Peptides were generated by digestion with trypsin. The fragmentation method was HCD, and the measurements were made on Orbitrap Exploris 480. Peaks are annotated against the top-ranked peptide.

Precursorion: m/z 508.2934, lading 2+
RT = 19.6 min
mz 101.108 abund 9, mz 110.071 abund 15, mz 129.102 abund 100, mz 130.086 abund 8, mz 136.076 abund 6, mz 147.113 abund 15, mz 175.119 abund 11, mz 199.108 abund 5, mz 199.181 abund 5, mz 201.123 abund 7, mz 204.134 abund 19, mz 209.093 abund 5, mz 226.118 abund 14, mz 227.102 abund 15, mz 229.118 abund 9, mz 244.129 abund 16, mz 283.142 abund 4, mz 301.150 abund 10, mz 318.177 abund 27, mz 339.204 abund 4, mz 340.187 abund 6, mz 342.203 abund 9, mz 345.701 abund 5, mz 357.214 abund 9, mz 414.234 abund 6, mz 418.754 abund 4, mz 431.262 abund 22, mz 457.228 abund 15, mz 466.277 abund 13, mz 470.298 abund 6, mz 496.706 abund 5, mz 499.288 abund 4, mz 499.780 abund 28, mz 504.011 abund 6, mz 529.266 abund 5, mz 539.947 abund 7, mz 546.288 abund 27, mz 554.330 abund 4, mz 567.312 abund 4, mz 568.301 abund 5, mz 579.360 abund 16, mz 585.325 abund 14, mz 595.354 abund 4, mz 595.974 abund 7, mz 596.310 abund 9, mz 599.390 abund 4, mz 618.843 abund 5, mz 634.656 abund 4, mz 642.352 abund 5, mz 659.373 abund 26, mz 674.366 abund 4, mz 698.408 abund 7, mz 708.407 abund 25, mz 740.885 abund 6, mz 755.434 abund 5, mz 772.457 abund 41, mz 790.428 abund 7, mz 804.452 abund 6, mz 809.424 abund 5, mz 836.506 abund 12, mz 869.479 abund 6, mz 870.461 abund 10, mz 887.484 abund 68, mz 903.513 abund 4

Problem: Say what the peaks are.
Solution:
y1 +K: 147.113
y2 +G: 204.134
y3 +N: 318.177
y4 +I: 431.262
y5 +D: 546.288
y6 +L: 659.373
y7 +L: 772.457
y8 +D: 887.484
b2 +KD: 244.129
b3 +L: 357.214
b4 +L: 470.298
b5 +D: 585.325
b6 +I: 698.408
b8 +NG: 869.479
y1-H2O: 129.102
y1-NH3: 130.086
y3-NH3: 301.150
y4-NH3: 414.234
y5-NH3: 529.266
y6-NH3: 642.352
y7-NH3: 755.434
y8-NH3: 870.461
b2-H2O: 226.118
b2-NH3: 227.102
b3-H2O: 339.204
b3-NH3: 340.187
b5-H2O: 567.312
b5-NH3: 568.301
a1: 101.108
p-H2O++: 499.288
p-NH3++: 499.780
internal DL-CO: 201.123
internal DL: 229.118
internal DLL: 342.203
internal DLLD: 457.228

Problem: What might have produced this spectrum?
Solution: KDLLDINGK
Confidence: 99%